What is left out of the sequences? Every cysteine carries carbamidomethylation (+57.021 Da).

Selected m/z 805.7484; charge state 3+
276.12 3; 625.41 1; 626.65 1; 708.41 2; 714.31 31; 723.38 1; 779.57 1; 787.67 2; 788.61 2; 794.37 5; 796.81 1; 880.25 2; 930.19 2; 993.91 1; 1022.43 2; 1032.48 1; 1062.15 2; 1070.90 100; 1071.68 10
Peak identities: b2 276.12, y19³⁺ 714.31, y19²⁺ 1070.90
Proposed sequence: FQPGQVLTVVHNNNDLEYTVK
Posterior probability: 90%
Error: +0.1 ppm
Explained intensity: 80%
Cleavages seen: 1 of 20
Protein's organism: Staphylococcus aureus
Neutral mass: 2414.223 Da

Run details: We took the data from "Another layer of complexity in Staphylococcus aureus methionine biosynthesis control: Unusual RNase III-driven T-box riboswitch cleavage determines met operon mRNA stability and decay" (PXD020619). The sample analysed here came from Staphylococcus aureus subsp. aureus str. Newman. Peptides were generated by digestion with trypsin. The technique used to fragment the peptides was CID. Fragment masses are of low resolution, good to about 0.5 m/z.